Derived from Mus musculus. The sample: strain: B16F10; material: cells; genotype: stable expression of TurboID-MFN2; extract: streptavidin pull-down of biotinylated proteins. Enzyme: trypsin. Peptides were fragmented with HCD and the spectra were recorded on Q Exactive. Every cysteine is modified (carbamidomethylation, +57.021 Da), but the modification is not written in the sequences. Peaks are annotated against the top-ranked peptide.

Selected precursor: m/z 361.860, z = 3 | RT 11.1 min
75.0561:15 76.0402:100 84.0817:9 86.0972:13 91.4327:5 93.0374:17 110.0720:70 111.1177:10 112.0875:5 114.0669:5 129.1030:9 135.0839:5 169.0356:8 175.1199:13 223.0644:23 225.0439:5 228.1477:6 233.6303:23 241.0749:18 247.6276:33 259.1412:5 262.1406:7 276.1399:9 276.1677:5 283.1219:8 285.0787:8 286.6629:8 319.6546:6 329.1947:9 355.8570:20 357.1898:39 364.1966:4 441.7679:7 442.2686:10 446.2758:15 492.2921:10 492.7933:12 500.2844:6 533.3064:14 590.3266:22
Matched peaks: y1 175.1199, y2 276.1677, y4 446.2758, y5 533.3064, y6 590.3266, y7++ 364.1966, b2 228.1477, b3 357.1898, b4++ 247.6276, b5++ 276.1399, b6++ 319.6546, y2-NH3 259.1412, y6-H2O++ 286.6629, a3 329.1947, p-H2O+++ 355.8570, imm L/I 86.0972, imm H 110.0720, imm R-NH3 112.0875
Matches:
1. RAEHGSGLTR [almost certain, 99%]
Mods: none
Elemental formula: C43H74N18O15
Monoisotopic mass: 1082.5581 Da
Intensity explained: 48%
Protein match: RalA-binding protein 1 (Ralbp1, Q62172)
Residues: 17-26
Protein's organism: Mus musculus
Neutral mass: 1082.558 Da